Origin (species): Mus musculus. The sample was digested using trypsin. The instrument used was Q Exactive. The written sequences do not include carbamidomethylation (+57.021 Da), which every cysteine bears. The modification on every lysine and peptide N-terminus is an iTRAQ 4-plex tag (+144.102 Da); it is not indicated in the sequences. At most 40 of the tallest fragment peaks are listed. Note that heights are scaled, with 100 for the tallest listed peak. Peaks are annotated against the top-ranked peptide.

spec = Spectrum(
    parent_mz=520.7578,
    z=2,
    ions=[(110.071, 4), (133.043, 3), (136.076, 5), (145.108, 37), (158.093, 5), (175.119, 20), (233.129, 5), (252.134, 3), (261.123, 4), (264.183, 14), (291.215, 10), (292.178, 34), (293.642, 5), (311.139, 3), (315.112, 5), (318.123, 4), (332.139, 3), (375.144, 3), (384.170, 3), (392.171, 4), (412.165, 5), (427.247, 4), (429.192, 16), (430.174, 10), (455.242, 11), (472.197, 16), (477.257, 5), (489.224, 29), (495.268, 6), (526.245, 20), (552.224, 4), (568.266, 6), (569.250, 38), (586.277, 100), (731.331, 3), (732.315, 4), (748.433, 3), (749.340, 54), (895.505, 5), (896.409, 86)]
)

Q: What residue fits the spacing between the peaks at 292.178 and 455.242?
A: Observed 163.064, residue mass 163.063, matched to tyrosine (Y).

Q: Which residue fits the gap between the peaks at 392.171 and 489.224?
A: That is a gap of 97.053, so it matches proline (P) (residue mass 97.053).

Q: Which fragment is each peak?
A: 175.12 (y1 +R); 392.17 (y3 +GC); 489.22 (y4 +P); 586.28 (y5 +P); 293.64 (y5^2+); 749.34 (y6 +Y); 292.18 (b1 +F); 455.24 (b2 +Y); 158.09 (y1-17); 318.12 (y2-17); 375.14 (y3-17); 472.20 (y4-17); 569.25 (y5-17); 732.32 (y6-17); 264.18 (a1); 427.25 (a2); 233.13 (int. YP-28); 252.13 (int. PPG); 261.12 (int. YP); 315.11 (int. PGC); 412.17 (int. PPGC); 133.04 (Imm-C(cam)); 136.08 (Imm-Y); 145.11 (intact tag)

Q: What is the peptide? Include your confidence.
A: FYPPGCR - 0.99

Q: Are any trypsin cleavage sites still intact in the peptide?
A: Count: 0.

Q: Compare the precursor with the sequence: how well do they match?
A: The theoretical m/z is 520.7588, which gives an error of -2.0 ppm.

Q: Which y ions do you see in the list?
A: y1, y3, y4, y5 and y6.